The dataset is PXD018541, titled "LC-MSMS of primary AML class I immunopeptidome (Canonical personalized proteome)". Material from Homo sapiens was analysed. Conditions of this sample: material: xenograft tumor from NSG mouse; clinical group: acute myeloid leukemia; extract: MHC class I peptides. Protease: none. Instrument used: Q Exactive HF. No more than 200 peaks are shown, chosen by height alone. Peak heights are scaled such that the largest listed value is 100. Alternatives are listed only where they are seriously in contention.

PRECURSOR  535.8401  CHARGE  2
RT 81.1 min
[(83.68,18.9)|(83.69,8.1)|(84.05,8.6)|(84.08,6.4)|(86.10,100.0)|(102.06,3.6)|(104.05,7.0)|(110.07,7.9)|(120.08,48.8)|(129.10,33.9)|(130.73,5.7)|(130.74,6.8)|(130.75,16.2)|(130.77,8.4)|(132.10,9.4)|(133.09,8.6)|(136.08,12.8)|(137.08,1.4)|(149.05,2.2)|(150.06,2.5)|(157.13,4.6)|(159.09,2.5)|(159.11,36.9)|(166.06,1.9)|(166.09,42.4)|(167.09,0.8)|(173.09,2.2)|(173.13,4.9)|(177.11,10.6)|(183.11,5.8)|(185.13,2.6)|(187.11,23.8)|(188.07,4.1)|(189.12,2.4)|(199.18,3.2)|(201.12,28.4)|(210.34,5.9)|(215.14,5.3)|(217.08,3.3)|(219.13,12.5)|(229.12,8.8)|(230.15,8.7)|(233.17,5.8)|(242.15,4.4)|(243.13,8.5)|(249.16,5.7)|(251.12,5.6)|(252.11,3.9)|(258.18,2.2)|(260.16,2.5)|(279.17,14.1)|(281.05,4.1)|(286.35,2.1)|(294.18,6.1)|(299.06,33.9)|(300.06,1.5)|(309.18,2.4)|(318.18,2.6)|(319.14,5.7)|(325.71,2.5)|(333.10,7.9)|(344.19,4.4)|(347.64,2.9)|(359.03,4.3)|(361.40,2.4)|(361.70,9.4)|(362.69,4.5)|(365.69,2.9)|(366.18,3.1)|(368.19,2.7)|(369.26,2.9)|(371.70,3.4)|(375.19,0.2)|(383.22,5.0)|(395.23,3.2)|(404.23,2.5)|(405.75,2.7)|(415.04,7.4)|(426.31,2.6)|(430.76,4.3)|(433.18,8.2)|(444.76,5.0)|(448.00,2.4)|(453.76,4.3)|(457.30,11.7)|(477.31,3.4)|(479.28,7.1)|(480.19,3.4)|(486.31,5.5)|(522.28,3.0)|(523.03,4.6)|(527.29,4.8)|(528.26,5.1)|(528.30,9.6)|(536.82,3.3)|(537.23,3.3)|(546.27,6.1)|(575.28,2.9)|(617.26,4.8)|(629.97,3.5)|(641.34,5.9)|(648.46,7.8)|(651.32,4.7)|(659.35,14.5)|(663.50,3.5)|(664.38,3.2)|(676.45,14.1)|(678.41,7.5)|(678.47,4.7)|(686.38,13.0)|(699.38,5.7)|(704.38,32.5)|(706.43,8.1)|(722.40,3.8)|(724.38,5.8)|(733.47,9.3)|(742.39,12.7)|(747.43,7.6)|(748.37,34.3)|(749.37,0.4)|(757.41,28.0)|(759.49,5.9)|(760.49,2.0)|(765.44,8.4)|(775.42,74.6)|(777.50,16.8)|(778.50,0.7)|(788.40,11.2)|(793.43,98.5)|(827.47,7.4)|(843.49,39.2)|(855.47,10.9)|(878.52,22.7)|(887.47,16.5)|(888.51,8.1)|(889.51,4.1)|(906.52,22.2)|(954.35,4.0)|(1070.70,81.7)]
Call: VRLPPITKF, probability 90%
Theoretical neutral mass: 1069.6648 Da; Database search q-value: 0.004; Neutral mass: 1069.666 Da; Stretches of unproven order: R2-L3, P4-I6
Marked peaks:
166.09,y1
294.18,y2
395.23,y3
486.31,y8 2+
369.26,b3
676.45,b6
777.50,b7
759.49,b7-H2O
648.46,a6
84.08,imm K-NH3
86.10,imm L/I
120.08,imm F
167.09,y1 isotope
760.49,b7-H2O isotope
778.50,b7 isotope
Probably co-isolated: EVHRLSALF (2+), giving b2 229.12, y2 279.17, b3 366.18, b4 522.28, y6 706.43, b6 722.40, b7 793.43, y7 843.49, b8 906.52